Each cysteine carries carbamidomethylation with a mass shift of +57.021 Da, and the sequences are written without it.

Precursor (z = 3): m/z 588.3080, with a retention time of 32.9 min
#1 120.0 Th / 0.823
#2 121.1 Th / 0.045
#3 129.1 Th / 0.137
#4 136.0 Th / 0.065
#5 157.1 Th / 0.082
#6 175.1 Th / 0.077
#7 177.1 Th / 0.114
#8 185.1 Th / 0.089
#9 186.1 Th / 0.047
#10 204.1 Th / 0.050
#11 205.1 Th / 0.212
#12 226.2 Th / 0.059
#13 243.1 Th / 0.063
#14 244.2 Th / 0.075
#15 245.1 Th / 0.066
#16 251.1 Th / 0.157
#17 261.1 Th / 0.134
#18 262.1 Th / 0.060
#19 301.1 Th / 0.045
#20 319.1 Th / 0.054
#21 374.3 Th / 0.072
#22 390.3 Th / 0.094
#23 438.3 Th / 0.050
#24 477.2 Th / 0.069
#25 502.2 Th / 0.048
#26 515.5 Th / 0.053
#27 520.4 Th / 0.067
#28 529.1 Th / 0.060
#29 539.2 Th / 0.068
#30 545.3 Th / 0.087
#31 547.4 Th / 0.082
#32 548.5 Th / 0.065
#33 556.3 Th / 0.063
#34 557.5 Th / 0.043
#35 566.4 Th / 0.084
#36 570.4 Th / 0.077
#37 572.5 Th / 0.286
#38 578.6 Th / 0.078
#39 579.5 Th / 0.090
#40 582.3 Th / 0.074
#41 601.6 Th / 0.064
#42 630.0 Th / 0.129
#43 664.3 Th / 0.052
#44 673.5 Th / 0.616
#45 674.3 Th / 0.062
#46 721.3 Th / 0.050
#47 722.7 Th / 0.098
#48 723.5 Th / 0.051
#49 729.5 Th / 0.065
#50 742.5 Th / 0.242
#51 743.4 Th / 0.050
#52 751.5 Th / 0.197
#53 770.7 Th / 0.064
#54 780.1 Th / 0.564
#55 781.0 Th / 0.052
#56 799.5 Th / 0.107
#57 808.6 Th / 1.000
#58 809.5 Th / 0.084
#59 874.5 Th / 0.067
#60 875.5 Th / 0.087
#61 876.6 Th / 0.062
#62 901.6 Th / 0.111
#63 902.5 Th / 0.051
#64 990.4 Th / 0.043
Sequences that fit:
1. FGGGVSDGGKGDKNLLGGK [0.99]
Modifications: none
Molecular formula: C75H123N23O26
Error: +0.7 ppm
Bond coverage: 13 of 18
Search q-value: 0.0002
Precursor neutral mass: 1761.902 Da
Order taken from the database: S6-D7, G11-D12, N14-L15, G18-K19
Ion assignments:
204.1 → y2 +GK
261.1 → y3 +G
374.3 → y4 +L
601.6 → y6 +NL
729.5 → y7 +K
901.6 → y9 +GD
515.5 → y10(2+) +K
572.5 → y12(2+) +GG
673.5 → y14(2+) +SD
722.7 → y15(2+) +V
751.5 → y16(2+) +G
780.1 → y17(2+) +G
808.6 → y18(2+) +G
205.1 → b2 +FG
319.1 → b4 +GG
129.1 → y1-H2O
243.1 → y3-H2O
742.5 → y16-H2O(2+)
799.5 → y18-H2O(2+)
177.1 → a2
390.3 → a5
630.0 → y13(2+) or b14-H2O(2+)
120.0 → imm F
902.5 → y9 M+1

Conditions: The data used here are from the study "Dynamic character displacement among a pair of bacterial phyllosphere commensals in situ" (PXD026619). The study covers Rhizobium sp. Leaf68 and Sphingomonas sp. Leaf257. Cell pellets lysed in urea with sonication, reduced, alkylated, trypsin digested, C18 desalted; analysed by nanoUPLC on Orbitrap Fusion Tribrid, 3% ACN/0.1% FA resolubilization. Protease: trypsin. Acquired on Orbitrap Fusion with HCD. Low-resolution MS/MS; allow 0.5 m/z on fragment masses.